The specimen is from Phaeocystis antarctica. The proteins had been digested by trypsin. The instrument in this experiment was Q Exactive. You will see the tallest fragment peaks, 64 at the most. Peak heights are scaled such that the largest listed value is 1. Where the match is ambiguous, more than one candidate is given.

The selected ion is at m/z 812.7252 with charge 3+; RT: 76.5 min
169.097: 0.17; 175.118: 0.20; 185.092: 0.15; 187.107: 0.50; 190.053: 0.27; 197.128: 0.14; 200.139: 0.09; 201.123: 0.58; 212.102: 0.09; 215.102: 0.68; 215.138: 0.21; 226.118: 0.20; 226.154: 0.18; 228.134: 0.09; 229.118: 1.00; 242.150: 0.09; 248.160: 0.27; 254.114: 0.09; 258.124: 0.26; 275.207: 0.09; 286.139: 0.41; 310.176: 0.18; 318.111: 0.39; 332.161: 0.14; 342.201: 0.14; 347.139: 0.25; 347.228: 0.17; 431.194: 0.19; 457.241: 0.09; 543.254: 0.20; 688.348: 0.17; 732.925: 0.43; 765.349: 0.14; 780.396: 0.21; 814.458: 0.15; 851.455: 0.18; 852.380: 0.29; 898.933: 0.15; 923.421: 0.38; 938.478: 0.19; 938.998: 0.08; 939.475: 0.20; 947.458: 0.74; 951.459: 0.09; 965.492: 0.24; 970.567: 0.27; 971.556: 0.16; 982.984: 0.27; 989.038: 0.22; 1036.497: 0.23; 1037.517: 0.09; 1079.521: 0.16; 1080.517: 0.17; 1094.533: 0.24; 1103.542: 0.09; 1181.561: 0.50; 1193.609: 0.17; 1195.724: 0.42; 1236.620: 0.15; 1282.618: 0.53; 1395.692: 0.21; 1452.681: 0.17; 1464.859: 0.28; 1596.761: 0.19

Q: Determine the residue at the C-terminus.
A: Lysine (K).

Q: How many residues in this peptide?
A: 23 residues long.

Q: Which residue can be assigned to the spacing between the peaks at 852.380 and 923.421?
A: The difference is 71.041, which corresponds to alanine (A), residue mass 71.037.

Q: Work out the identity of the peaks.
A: 275.207 y2, 765.349 y6, 852.380 y7, 923.421 y8, 1036.497 y9, 1236.620 y11, 1452.681 y13, 1596.761 y15, 898.933 y17 2+, 947.458 y18 2+, 982.984 y19 2+, 215.102 b2, 286.139 b3, 543.254 b5, 187.107 a2

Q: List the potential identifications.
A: DVAWAPSLGSSESLIASC(cam)SQDKK 99%

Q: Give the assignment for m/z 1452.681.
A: m/z 1452.681, ion y13, the last 13 residues (SESLIASCSQDKK), charge 1+.

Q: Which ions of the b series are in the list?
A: b2, b3 and b5.

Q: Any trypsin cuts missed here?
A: n = 1; after K22.

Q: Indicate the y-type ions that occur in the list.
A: y2, y6, y7, y8, y9, y11, y13, y15, y17, y18 and y19.